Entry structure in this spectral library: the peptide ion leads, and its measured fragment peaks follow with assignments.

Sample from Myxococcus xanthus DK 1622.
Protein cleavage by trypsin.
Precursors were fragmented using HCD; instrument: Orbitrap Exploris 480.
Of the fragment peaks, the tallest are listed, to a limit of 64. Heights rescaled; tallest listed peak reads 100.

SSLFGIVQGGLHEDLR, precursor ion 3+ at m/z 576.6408
258.15 : 7
261.16 : 8 (int LF)
263.14 : 14
270.15 : 81 (b3-H2O)
270.18 : 12 (int GIV)
276.16 : 5
281.05 : 5
288.16 : 24 (b3)
288.20 : 100 (y2)
296.20 : 5
299.06 : 5
299.17 : 9
318.18 : 29 (int LFG)
350.17 : 8
355.07 : 37
389.25 : 9
398.24 : 6 (int GIVQ)
407.23 : 6
415.04 : 5
417.25 : 6 (int FGIV)
448.73 : 11 (y8++)
474.23 : 4
503.76 : 13 (y9-H2O++)
504.25 : 26 (y9-NH3++)
512.76 : 27 (y9++)
532.27 : 10 (y4)
544.78 : 12
545.30 : 17
553.79 : 5 (y10-NH3++)
562.30 : 71 (y10++)
567.30 : 5
588.35 : 8
618.83 : 13 (y11++)
627.32 : 10
631.35 : 6
638.84 : 5 (y12-NH3++)
644.37 : 10
647.35 : 73 (y12++)
669.33 : 29 (y5)
683.86 : 17
693.38 : 17
718.84 : 6
720.88 : 60 (y13++)
731.72 : 24
740.40 : 23
756.93 : 12
768.34 : 7
775.39 : 5
777.43 : 8 (y14++)
782.42 : 5 (y6)
813.47 : 8
829.45 : 5
836.39 : 10
839.44 : 16 (y7)
853.42 : 10
894.44 : 7
896.46 : 83 (y8)
924.41 : 10
949.47 : 6
1006.49 : 14
1007.50 : 24 (y9-NH3)
1024.51 : 52 (y9)
1123.59 : 20 (y10)
1153.56 : 7
Confidence in the match: very strong

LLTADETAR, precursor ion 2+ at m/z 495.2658
288.12 : 2 (int TAD)
310.21 : 2 (b3-H2O)
328.22 : 3 (b3)
345.71 : 2
347.20 : 4 (y3)
353.26 : 1
354.71 : 2
373.18 : 3 (y7-H2O++)
381.25 : 1 (b4-H2O)
382.18 : 2 (y7++)
389.22 : 1
398.23 : 1
429.72 : 10 (y8-H2O++)
437.75 : 2
443.72 : 5
446.75 : 9
470.31 : 3
476.25 : 11 (y4)
486.26 : 13 (precursor-H2O++)
571.35 : 3
591.27 : 21 (y5)
602.81 : 1
662.31 : 23 (y6)
676.34 : 1
719.34 : 3
745.35 : 2 (y7-H2O)
746.34 : 2
763.36 : 100 (y7)
773.34 : 6
795.45 : 3
858.43 : 3 (y8-H2O)
876.44 : 10 (y8)
892.50 : 4
Confidence in the match: very strong

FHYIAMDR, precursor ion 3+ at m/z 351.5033
255.11 : 1
257.14 : 4 (a2)
260.20 : 37
261.16 : 3
267.15 : 30
268.11 : 6
272.17 : 1
273.12 : 8 (y2-NH3)
280.16 : 2
285.09 : 1
285.13 : 42 (b2)
285.18 : 1
288.20 : 7
290.15 : 30 (y2)
301.13 : 5
302.67 : 3
303.17 : 3
312.15 : 6
329.12 : 2
330.11 : 1
330.17 : 9
342.16 : 2
342.72 : 3
345.23 : 3
353.20 : 2
369.22 : 3
371.23 : 4
373.23 : 1
374.22 : 2
384.16 : 2
386.22 : 4
387.21 : 2
389.24 : 3
398.16 : 4
404.16 : 2 (y3-NH3)
409.16 : 3
421.19 : 54 (y3)
423.19 : 2
430.19 : 3 (b3-H2O)
440.26 : 9
442.21 : 3
443.25 : 3
448.20 : 53 (b3)
450.19 : 2
451.27 : 2
458.26 : 4
465.23 : 7
465.69 : 1
476.27 : 100
490.24 : 11
492.22 : 24 (y4)
494.22 : 2
500.28 : 2
508.21 : 1
533.29 : 4 (a4)
561.28 : 10 (b4)
567.31 : 2
571.35 : 7
587.33 : 6
589.36 : 63
603.32 : 3
604.33 : 3
632.32 : 5 (b5)
633.33 : 2
Confidence in the match: very strong